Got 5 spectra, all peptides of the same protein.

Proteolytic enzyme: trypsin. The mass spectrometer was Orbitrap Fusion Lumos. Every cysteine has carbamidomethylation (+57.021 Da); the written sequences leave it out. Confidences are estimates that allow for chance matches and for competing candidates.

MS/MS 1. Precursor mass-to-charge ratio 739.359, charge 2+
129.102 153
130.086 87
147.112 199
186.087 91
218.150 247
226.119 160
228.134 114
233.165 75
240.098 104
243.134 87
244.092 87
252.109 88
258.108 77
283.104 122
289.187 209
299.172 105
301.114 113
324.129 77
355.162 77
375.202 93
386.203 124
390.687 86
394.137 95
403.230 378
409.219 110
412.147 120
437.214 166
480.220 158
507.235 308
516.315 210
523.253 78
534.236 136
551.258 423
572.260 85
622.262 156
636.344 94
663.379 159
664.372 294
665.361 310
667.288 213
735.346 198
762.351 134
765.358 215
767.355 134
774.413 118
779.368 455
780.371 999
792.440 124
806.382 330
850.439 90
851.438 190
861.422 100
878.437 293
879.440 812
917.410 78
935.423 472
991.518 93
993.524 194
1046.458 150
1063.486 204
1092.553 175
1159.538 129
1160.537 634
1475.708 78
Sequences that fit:
1. FGIPQEAIDSMNR | 0.99
Peak annotations:
- y_4, 507.235
- y_5, 622.262
- y_6, 735.346
- y_7, 806.382
- y_8, 935.423
- y_9, 1063.486
- y_10, 1160.537
- y_8-18, 917.410
- y_9-17, 1046.458
- y_10-17^2+, 572.260
- int. PQE, 355.162

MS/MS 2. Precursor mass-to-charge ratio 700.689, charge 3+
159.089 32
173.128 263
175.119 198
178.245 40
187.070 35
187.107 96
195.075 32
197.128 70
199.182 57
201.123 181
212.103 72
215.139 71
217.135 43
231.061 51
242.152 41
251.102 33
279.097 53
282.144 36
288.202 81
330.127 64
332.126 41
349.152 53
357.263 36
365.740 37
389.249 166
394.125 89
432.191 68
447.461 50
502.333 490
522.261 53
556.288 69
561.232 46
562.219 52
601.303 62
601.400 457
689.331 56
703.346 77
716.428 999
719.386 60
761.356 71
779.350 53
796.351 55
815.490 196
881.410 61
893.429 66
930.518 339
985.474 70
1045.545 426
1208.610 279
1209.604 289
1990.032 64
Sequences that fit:
1. SLEGYQTLYDDVDVITIR | 0.99
Peak annotations:
- y_1, 175.119
- y_2, 288.202
- y_3, 389.249
- y_4, 502.333
- y_5, 601.400
- y_6, 716.428
- y_7, 815.490
- y_8, 930.518
- y_9, 1045.545
- y_10, 1208.610
- b_2, 201.123
- b_7, 779.350
- a_2, 173.128
- int. EG, 187.070
- int. TL-18, 197.128
- int. TL, 215.139
- int. DD, 231.061
- int. YD-28, 251.102
- int. YD, 279.097
- int. DDV, 330.127
- int. YDD, 394.125
- y_10 iso1, 1209.604

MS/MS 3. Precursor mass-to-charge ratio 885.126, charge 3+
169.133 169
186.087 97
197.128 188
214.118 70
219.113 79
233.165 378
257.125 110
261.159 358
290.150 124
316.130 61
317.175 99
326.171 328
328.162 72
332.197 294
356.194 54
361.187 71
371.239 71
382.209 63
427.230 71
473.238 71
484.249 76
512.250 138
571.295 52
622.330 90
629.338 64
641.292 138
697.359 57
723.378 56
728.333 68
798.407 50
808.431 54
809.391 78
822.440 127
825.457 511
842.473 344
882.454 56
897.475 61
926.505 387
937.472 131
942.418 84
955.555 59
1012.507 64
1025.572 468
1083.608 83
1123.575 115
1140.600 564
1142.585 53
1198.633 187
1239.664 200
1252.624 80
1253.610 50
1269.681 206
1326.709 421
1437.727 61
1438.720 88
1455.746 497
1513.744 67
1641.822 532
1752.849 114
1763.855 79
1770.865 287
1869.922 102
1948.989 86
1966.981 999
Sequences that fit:
1. IFAAANVPVEWESVDVTPVRGPDGK | 0.99
Peak annotations:
- y_5, 473.238
- y_6, 629.338
- y_8, 825.457
- y_9, 926.505
- y_10, 1025.572
- y_11, 1140.600
- y_12, 1239.664
- y_13, 1326.709
- y_14, 1455.746
- y_15, 1641.822
- y_16, 1770.865
- y_17, 1869.922
- y_18, 1966.981
- y_23^3+, 798.407
- b_2, 261.159
- b_3, 332.197
- b_11, 1198.633
- y_7-17^2+, 356.194
- y_8-17, 808.431
- y_11-17, 1123.575
- y_14-18, 1437.727
- y_14-17, 1438.720
- y_16-18, 1752.849
- y_18-18, 1948.989
- b_6-17, 571.295
- a_2, 233.165
- int. VP-28, 169.133
- int. AN, 186.087
- int. VP, 197.128
- int. NV, 214.118
- int. FA, 219.113
- int. AAN, 257.125
- int. FAA, 290.150
- int. EW, 316.130
- int. PVE, 326.171
- int. AAAN, 328.162
- int. FAAA, 361.187
- int. ANVP, 382.209
- int. PVEW, 512.250
- int. PVRGPD, 622.330
- int. PVEWE, 641.292

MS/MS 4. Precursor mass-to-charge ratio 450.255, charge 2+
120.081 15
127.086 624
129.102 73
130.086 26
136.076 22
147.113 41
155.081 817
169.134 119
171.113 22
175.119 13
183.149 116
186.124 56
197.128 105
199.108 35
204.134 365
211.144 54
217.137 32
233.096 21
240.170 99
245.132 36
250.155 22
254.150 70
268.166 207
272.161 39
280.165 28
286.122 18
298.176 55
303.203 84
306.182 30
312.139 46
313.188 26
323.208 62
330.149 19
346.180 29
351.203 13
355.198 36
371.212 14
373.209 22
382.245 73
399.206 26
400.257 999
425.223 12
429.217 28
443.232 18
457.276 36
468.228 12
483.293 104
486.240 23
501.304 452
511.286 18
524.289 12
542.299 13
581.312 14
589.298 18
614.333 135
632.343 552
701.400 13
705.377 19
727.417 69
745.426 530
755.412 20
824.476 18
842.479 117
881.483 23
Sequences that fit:
1. GPLMTPVGK | 0.99
Peak annotations:
- y_1, 147.113
- y_2, 204.134
- y_3, 303.203
- y_4, 400.257
- y_5, 501.304
- y_6, 632.343
- y_7, 745.426
- y_8, 842.479
- b_2, 155.081
- b_3, 268.166
- b_4, 399.206
- y_1-18, 129.102
- y_1-17, 130.086
- y_2-18, 186.124
- y_4-18, 382.245
- y_5-18, 483.293
- y_6-18, 614.333
- y_7-18, 727.417
- y_8-18, 824.476
- b_3-18, 250.155
- a_2, 127.086
- a_3, 240.170
- a_4, 371.212
- int. PV-28, 169.134
- int. TP-28, 171.113
- int. PL-28, 183.149
- int. PV, 197.128
- int. TP, 199.108
- int. PL, 211.144
- int. LM-28, 217.137
- int. MT, 233.096
- int. LM, 245.132
- int. PVG, 254.150
- int. TPV-18, 280.165
- int. TPV, 298.176
- int. MTP-18, 312.139
- int. MTP, 330.149
- int. LMT, 346.180
- int. TPVG, 355.198
- int. MTPV, 429.217
- int. PLMT, 443.232

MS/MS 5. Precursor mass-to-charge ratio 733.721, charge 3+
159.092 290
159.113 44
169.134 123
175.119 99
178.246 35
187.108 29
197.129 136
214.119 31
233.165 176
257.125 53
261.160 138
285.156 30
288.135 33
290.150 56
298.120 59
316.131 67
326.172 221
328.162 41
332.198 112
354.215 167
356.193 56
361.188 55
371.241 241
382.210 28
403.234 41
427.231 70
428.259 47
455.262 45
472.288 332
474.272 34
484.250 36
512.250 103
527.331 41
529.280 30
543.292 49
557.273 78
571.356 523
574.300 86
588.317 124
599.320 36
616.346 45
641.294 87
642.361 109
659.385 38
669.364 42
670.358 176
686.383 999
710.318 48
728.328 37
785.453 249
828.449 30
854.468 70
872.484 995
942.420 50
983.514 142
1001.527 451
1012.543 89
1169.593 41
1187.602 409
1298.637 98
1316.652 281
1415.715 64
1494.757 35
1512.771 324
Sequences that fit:
1. IFAAANVPVEWESVDVTPVR | 0.99
Peak annotations:
- y_1, 175.119
- y_3, 371.241
- y_4, 472.288
- y_5, 571.356
- y_6, 686.383
- y_7, 785.453
- y_8, 872.484
- y_9, 1001.527
- y_10, 1187.602
- y_11, 1316.652
- y_12, 1415.715
- y_13, 1512.771
- b_2, 261.160
- b_3, 332.198
- b_4, 403.234
- b_5, 474.272
- b_6, 588.317
- b_10, 1012.543
- y_3-17, 354.215
- y_4-17, 455.262
- y_8-18, 854.468
- y_9-18, 983.514
- y_10-18, 1169.593
- y_11-18, 1298.637
- y_13-18, 1494.757
- b_7-17, 670.358
- a_2, 233.165
- int. SV-28, 159.113
- int. VP-28, 169.134
- int. SV, 187.108
- int. VP, 197.129
- int. NV, 214.119
- int. AAN, 257.125
- int. ANV, 285.156
- int. EW-28, 288.135
- int. FAA, 290.150
- int. EW-18, 298.120
- int. EW, 316.131
- int. PVE, 326.172
- int. AAAN, 328.162
- int. AANV, 356.193
- int. FAAA, 361.188
- int. ANVP, 382.210
- int. PVEW, 512.250
- int. PVEWE, 641.294
- int. PVEWES, 728.328
- W immonium, 159.092

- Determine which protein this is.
  isocitrate dehydrogenase (NAD(+)) (g.35373, A0A1B6EX06, Cuerna arida).

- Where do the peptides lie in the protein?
  IFAAANVPVEWESVDVTPVR (59-78), IFAAANVPVEWESVDVTPVRGPDGK (59-83), FGIPQEAIDSMNR (84-96), GPLMTPVGK (103-111), SLEGYQTLYDDVDVITIR (135-152).

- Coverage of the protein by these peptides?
  65 out of 157 residues (41%).